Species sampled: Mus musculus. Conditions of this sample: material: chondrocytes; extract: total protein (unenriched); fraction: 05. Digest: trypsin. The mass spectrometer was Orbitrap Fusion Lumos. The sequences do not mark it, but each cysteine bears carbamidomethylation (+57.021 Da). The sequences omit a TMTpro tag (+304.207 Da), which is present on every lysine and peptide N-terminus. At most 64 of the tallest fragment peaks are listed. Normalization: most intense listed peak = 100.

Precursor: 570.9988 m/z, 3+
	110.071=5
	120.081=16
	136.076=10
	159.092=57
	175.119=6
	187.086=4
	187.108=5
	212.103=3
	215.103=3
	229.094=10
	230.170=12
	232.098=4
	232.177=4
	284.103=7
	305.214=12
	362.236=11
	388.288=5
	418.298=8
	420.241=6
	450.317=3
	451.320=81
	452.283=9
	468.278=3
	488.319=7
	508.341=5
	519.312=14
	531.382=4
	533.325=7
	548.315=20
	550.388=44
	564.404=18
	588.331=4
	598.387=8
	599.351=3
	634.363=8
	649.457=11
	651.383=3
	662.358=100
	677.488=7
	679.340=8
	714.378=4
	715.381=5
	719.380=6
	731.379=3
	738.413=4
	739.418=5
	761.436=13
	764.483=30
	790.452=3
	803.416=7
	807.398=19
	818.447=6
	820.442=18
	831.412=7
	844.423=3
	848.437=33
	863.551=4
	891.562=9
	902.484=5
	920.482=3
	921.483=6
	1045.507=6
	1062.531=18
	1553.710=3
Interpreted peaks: 159.092 = immonium W, 187.108 = int. VD-CO, 215.103 = int. VD, 305.214 = intact tag, 362.236 = b1, 451.320 = y1, 548.315 = b2, 550.388 = y2, 634.363 = a3, 649.457 = y3, 662.358 = b3, 764.483 = y4, 820.442 = a4, 831.412 = b4-NH3, 848.437 = b4, 863.551 = y5, 1045.507 = b6-NH3, 1062.531 = b6
Plausible peptides:
1. GWNWVDVVK (99%)
PTMs: only the fixed ones | Molecular formula: C69[13C]14H125N15[15N]4O19 | Calculated monoisotopic mass: 1709.9750 Da | Error: -0.3 ppm | Bond coverage: 8 of 8 | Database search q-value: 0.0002 | Organism: Mus musculus | Residues whose order the peaks leave open: none